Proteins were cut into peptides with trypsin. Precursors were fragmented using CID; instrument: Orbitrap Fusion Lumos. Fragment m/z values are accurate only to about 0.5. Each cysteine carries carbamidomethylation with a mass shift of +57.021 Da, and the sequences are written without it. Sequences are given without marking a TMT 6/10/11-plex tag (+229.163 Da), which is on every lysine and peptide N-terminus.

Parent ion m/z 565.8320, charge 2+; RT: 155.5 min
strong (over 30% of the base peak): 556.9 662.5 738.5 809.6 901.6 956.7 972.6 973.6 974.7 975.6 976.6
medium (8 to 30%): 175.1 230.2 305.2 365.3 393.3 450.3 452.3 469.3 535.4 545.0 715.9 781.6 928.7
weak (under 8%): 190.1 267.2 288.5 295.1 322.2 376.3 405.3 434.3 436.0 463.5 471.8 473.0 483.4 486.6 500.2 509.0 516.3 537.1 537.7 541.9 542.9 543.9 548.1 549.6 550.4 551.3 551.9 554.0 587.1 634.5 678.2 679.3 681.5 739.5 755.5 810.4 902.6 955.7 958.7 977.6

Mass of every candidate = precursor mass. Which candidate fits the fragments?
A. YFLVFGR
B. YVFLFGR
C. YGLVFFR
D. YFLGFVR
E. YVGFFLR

Answer: C

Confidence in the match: 0.95
Marked peaks:
* 809.6 = b5
* 662.5 = b4
* 956.7 = b6
* 738.5 = y6
* 556.9 = precursor-H2O++
* 535.4 = a3
* 452.3 = y3-NH3
* 450.3 = b2
* 305.2 = y2-NH3
* 393.3 = b1
* 928.7 = a6
* 175.1 = y1
* 469.3 = y3
* 365.3 = a1
* 781.6 = a5
* 681.5 = y5
* 634.5 = a4
* 322.2 = y2
* 810.4 = b5 isotope
* 739.5 = y6 isotope
* 551.3 = y4-NH3